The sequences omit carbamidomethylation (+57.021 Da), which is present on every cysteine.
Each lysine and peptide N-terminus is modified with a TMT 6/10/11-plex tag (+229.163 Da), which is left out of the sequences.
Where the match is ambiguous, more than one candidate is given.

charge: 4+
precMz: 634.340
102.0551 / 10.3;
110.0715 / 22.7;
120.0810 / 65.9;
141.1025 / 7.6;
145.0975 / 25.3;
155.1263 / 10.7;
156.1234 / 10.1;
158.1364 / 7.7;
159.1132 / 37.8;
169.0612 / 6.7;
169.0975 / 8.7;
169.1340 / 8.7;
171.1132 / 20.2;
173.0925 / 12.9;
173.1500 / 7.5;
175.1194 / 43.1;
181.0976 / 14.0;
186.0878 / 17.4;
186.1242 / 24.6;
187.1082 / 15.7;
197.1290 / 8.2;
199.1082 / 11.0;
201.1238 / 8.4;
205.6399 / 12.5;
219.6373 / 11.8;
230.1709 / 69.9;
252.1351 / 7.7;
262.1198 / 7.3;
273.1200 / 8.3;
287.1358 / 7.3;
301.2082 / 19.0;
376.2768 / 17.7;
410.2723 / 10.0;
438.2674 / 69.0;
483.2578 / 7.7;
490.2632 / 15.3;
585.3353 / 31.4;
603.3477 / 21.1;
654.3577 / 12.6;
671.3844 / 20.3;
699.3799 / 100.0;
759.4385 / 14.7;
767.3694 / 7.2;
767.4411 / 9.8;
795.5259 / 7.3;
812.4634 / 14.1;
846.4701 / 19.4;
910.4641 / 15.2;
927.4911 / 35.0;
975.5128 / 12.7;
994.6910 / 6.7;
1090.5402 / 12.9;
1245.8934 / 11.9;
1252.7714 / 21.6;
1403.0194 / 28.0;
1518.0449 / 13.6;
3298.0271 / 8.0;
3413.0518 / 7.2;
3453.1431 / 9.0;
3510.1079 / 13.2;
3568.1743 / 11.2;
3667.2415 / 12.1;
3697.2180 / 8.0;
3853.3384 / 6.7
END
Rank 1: CYVDGSEEIGSDFKIK
Estimated probability: 0.90
Modified residues: only the fixed ones | Calculated mass: 2533.3343 Da | Matched intensity: 18% | Cleavages seen: 4 of 15 | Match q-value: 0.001 | Observed mass: 2533.331 Da
Fragment ions:
m/z 102.0551: E immonium
m/z 120.0810: F immonium
m/z 230.1709: cleaved tag
m/z 376.2768: y1
m/z 767.3694: b4
m/z 812.4634: y10^2
m/z 1252.7714: y7

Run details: This one is from Homo sapiens. Recorded for this sample: strain: iPSC line with NKX2-1 GFP and SFTPC tdTomato reporters; material: iPSC-derived alveolar epithelial type 2 cells; genotype: doxycycline-inducible KRAS G12D in AAVS1; extract: whole proteome; tmt mix: doxycycline vs vehicle. Enzyme used for proteolysis: trypsin. Run on Q Exactive HF-X. The peak lists were processed by MaxQuant, which moves fragments of known charge to their 1+ m/z.